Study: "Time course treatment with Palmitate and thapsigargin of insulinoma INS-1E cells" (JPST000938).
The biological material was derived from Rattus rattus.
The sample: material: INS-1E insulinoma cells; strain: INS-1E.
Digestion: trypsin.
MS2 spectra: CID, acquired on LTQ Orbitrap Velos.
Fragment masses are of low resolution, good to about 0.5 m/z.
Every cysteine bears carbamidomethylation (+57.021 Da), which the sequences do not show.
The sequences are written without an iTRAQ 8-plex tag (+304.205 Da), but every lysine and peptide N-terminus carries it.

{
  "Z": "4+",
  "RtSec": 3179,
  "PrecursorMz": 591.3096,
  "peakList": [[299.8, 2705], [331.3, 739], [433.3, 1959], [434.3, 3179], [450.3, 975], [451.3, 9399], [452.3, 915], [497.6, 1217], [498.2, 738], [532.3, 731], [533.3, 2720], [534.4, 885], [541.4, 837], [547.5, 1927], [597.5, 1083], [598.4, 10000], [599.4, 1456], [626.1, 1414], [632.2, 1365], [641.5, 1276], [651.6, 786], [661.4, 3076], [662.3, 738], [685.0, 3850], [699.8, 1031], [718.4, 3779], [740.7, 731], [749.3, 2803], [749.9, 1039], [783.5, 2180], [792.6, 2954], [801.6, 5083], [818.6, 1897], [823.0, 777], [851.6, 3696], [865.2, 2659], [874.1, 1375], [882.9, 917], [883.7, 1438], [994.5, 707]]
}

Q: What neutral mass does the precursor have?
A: Multiplying (m/z − 1.00728) by 4 gives a neutral mass of 2361.209 Da.

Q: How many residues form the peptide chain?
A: 15 residues.

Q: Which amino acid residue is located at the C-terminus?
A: It is lysine (K).

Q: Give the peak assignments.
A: y2++ 299.8; b3++ 331.3; y1-H2O+ or b5++ 433.3; b1+ 434.3; y1+ 451.3; y1+ isotope 452.3; b7-H2O++ 532.3; b2+ 533.3; b2+ isotope 534.4; b7++ 541.4; y6++ 547.5; y2+ 598.4; y2+ isotope 599.4; y8++ 641.5; b3+ 661.4; b3+ isotope 662.3; y9++ 685.0; b4+ 718.4; y10++ 749.3; b12-H2O++ 792.6; b12++ 801.6; y4+ 818.6; y11++ 823.0; y12++ 851.6; b13-H2O++ 874.1; b13++ 882.9; b6+ 994.5

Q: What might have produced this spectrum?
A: EVQGFESSTFQGYFK
Confidence: 99%